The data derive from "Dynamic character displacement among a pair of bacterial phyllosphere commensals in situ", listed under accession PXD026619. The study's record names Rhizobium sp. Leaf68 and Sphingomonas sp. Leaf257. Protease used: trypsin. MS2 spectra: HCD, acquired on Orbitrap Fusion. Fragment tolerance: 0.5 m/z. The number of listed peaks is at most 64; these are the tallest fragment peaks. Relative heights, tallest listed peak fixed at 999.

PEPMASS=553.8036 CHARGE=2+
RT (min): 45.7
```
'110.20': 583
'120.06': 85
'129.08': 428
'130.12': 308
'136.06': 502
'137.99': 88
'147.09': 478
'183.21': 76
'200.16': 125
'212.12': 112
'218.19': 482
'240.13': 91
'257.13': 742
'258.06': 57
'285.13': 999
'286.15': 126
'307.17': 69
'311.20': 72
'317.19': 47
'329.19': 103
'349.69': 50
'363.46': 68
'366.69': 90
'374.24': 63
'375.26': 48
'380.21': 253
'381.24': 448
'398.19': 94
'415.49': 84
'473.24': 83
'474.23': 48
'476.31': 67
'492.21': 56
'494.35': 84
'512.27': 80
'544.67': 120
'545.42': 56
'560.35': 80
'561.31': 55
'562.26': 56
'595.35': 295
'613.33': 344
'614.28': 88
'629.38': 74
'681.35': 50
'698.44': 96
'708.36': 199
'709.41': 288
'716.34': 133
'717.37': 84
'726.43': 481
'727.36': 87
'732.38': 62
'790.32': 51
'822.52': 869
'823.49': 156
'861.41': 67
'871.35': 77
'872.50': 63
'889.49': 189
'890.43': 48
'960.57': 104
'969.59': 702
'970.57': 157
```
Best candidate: HFLNTLYAK 99%
Elemental formula: C53H79N13O13
Calculated mass: 1105.5920 Da
Error: +0.6 ppm
Cleavages seen: 8 of 8
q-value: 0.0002
Neutral mass: 1105.593 Da
Order not shown by the fragments: none
Peaks accounted for:
| m/z | ion |
|---|---|
| 285.13 | b2 |
| 822.52 | y7 |
| 257.13 | a2 |
| 969.59 | y8 |
| 136.06 | Imm-Y |
| 218.19 | y2 |
| 726.43 | b6 |
| 147.09 | y1 |
| 381.24 | y3 |
| 129.08 | y1-H2O |
| 613.33 | b5 |
| 595.35 | y5 or b5-H2O |
| 709.41 | y6 |
| 380.21 | b3-H2O |
| 708.36 | b6-H2O |
| 889.49 | b7 |
| 970.57 | y8 13C |
| 823.49 | y7 13C |
| 200.16 | y2-H2O |
| 544.67 | p-H2O++ |
| 960.57 | b8 |
| 698.44 | a6 |
| 398.19 | b3 |
| 614.28 | b5 13C |
| 727.36 | b6 13C |
| 120.06 | Imm-F |
| 494.35 | y4 |
| 512.27 | b4 |
| 307.17 | b5++ |
| 861.41 | a7 |
| 890.43 | b7 13C |